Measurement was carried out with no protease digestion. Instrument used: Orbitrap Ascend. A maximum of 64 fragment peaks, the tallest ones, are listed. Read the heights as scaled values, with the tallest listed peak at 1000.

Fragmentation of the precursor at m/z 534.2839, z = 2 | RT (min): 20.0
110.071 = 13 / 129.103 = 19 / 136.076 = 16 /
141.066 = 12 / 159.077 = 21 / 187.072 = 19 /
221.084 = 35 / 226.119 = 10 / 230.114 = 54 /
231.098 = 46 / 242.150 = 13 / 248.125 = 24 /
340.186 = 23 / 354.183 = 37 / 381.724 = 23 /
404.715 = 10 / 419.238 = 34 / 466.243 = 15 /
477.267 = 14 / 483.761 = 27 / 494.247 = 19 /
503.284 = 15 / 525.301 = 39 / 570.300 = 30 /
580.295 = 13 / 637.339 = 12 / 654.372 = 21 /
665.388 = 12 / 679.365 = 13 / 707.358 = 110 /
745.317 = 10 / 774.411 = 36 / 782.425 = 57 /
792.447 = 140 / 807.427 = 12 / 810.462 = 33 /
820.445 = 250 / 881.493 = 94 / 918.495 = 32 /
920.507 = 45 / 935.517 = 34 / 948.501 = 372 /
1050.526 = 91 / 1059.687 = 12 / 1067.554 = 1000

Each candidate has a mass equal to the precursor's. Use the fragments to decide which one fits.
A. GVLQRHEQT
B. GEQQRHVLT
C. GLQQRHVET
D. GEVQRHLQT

The answer is D, GEVQRHLQT. Counting the matched b and y ions gives 3 for A, 3 for B, 1 for C and 10 for D.

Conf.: firm
Assignments: 110.071 is imm(H), 159.077 is a2, 187.072 is b2, 230.114 is y2-H2O, 231.098 is y2-NH3, 248.125 is y2, 354.183 is b6^2+, 466.243 is b8-NH3^2+, 570.300 is b5, 637.339 is y5-NH3, 654.372 is y5, 679.365 is a6, 707.358 is b6, 782.425 is y6, 792.447 is a7, 820.445 is b7, 881.493 is y7, 920.507 is a8, 948.501 is b8, 1067.554 is precursor